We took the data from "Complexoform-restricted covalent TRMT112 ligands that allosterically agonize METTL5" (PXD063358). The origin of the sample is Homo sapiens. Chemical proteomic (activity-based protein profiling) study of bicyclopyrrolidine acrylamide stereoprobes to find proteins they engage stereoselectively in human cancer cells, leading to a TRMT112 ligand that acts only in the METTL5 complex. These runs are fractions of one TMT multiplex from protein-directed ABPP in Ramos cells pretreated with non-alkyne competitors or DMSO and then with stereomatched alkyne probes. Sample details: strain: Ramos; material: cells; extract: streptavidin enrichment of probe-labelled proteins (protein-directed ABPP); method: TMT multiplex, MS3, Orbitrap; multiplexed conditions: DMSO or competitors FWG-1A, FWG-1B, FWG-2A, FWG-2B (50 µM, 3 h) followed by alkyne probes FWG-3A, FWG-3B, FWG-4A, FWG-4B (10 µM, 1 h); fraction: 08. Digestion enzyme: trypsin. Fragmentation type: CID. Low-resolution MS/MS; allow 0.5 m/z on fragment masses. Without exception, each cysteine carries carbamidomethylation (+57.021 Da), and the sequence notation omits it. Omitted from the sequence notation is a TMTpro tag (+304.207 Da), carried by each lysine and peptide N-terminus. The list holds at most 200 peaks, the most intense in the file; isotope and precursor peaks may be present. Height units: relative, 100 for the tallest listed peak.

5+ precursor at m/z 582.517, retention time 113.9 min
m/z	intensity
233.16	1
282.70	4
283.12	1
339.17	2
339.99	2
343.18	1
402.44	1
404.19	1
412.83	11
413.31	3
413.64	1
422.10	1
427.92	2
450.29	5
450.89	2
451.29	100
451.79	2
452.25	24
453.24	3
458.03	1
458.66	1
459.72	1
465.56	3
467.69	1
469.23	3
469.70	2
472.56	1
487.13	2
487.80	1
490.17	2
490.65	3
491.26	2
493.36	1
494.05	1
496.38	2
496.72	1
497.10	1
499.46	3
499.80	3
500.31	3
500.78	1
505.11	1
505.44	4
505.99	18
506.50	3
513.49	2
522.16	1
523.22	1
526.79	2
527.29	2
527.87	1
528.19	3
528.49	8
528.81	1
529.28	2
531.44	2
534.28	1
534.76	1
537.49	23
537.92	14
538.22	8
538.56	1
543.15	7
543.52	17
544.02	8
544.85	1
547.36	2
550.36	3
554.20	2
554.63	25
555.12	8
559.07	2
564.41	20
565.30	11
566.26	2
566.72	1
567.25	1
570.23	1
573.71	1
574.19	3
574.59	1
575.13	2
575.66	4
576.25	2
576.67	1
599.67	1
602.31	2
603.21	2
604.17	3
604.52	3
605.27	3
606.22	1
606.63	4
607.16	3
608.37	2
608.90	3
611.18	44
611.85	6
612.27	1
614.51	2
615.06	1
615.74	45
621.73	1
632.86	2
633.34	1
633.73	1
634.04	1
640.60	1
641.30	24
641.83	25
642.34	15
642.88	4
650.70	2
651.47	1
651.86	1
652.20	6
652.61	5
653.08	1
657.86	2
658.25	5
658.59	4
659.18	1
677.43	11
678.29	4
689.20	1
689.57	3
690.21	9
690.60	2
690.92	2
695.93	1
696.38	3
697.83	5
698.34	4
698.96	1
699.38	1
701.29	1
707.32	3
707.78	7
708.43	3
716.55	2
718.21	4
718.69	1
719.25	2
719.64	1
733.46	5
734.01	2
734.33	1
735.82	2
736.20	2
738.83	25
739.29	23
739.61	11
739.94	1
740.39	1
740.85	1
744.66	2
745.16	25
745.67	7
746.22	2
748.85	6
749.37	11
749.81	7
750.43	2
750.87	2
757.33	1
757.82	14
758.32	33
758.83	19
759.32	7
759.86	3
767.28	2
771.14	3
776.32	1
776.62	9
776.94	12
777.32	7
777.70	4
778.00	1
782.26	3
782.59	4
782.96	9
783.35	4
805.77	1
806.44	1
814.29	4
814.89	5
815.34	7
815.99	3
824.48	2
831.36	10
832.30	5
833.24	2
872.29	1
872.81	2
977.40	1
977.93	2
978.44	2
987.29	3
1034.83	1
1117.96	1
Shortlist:
  IITHPNFN(deam)GNTLDNDIM(ox)LIK [75%]
  IITHPNFNGN(deam)TLDNDIM(ox)LIK [10%]
Protein match: Trypsin (P00761) | Position in protein: 78-97
Ion assignments for the leading candidate:
| m/z | ion |
|---|---|
| 451.29 | y1 |
| 564.41 | y2 |
| 677.43 | y3 |
| 412.83 | y4^2 |
| 831.36 | y19^3 |
| 758.32 | b11^2 |
| 641.30 | y8^2 or b9-H2O^2 |
| 749.37 | b11-NH3^2 or b11-H2O^2 |
| 678.29 | y3 iso1 |